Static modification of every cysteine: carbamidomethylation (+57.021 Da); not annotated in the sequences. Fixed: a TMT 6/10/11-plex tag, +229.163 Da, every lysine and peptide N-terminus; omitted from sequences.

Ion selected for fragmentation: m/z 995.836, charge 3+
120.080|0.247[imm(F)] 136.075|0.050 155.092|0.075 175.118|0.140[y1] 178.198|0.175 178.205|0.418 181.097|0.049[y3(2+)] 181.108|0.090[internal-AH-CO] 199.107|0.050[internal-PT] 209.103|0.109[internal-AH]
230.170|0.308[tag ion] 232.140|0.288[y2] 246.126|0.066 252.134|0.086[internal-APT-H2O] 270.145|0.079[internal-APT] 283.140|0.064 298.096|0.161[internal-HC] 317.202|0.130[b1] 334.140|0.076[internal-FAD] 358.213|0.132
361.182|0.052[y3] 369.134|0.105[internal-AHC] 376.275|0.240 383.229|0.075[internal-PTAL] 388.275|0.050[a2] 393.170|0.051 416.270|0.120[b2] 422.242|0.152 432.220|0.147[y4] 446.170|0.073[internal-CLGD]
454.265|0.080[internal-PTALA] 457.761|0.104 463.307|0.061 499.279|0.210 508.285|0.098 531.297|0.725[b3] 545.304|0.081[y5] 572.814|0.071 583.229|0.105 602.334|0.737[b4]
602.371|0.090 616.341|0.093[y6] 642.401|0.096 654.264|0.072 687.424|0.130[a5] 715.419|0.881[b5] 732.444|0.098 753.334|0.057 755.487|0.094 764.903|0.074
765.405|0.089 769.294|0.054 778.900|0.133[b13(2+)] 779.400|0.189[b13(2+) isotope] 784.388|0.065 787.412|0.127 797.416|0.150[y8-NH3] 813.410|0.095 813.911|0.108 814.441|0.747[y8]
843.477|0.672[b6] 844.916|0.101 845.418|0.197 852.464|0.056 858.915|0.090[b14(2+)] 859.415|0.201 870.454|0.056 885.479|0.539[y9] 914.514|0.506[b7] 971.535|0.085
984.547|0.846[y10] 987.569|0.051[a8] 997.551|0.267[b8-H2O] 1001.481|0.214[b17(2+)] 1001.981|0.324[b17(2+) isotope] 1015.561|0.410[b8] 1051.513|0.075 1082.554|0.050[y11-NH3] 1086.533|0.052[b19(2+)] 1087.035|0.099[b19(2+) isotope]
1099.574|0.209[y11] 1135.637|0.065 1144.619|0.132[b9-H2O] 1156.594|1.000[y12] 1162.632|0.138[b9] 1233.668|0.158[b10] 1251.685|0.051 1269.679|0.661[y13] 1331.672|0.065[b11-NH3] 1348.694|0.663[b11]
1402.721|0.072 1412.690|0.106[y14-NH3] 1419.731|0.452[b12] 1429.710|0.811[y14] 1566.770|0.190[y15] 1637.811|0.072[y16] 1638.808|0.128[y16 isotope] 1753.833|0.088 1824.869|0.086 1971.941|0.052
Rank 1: SVDALQATFADAHCLGDVAPTALAEGR 0.99
Modified residues: only the fixed ones
Chemical formula: C125[13C]4H206N35[15N]O43S
Source protein: Perilipin-5 (Plin5, Q8BVZ1)
Protein positions: 337-363
Protein's organism: Mus musculus

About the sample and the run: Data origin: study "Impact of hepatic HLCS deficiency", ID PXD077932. The sample was taken from Mus musculus. Digestion protease: trypsin. Recorded with HCD fragmentation (instrument: Orbitrap Fusion Lumos).